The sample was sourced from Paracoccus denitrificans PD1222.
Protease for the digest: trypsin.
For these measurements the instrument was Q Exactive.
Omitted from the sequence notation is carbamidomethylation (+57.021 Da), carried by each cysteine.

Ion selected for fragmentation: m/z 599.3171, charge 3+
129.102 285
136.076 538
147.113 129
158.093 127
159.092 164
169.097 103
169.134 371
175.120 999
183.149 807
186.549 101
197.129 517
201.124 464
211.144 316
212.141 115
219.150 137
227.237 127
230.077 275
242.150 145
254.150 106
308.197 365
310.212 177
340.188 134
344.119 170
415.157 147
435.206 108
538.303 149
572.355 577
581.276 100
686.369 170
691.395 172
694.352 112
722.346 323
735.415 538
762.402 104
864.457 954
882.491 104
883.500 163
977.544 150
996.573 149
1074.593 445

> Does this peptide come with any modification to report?
No, none to report.

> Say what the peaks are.
175.120 is y1 +R; 572.355 is y5; 735.415 is y6 +Y; 864.457 is y7 +E; 977.544 is y8 +I; 1074.593 is y9 +P; 691.395 is y12^2 +PPL; 230.077 is b2 +DN; 344.119 is b3 +N; 415.157 is b4 +A; 722.346 is b7 +PPL; 158.093 is y1-17; 694.352 is a7; 169.097 is internal AP; 183.149 is internal PL-28; 211.144 is internal PL; 308.197 is internal PPL; 340.188 is internal PIE; 136.076 is immonium Y

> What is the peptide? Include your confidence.
1. DNNAPPLPIEYGQVIR (prob. 0.99)

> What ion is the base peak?
Identity of m/z 175.120: y1 - the last residue (R), charge 1+.

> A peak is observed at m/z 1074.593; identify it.
The annotation at m/z 1074.593 is y9, which stands for the last 9 residues (PIEYGQVIR), charge 1+.

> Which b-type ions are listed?
b2, b3, b4 and b7.